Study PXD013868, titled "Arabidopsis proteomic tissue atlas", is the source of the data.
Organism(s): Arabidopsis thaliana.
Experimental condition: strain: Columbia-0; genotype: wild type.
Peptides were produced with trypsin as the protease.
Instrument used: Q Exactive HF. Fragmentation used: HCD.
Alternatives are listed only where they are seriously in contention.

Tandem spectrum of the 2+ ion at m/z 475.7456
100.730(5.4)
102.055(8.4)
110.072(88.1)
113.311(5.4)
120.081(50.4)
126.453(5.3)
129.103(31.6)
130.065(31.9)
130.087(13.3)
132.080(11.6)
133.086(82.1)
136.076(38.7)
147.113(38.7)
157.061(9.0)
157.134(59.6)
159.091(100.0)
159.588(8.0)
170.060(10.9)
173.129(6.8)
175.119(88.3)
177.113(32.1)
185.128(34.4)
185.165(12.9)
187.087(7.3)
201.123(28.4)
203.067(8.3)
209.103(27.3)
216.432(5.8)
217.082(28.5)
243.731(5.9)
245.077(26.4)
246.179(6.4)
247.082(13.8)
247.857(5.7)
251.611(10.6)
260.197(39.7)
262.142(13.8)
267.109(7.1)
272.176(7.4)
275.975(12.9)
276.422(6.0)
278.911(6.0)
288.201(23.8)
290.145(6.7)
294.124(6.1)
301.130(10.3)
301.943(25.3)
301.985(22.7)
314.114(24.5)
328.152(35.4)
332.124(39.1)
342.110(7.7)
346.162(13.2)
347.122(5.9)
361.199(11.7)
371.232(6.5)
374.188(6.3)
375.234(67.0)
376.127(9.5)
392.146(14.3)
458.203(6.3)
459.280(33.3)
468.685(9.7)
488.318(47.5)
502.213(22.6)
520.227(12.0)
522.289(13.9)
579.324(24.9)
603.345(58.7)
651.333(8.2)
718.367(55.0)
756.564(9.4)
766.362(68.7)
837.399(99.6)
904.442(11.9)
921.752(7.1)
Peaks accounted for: imm(E) 102.055 | imm(F) 120.081 | y1-H2O 129.103 | y1-NH3 130.087 | y1 147.113 | a2 157.134 | b2 185.128 | y2 262.142 | DEF internal 392.146 | y4 522.289 | y5 651.333 | y6 766.362 | y7 837.399
Shortlist: {"IADEFLDK": 0.99}
Modifications: none; Molecular formula: C43H67N9O15; Theoretical neutral mass: 949.4757 Da; Intensity explained: 24%; Bond coverage: 6 of 7; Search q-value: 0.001; Taxon: Arabidopsis thaliana; Precursor neutral mass: 949.477 Da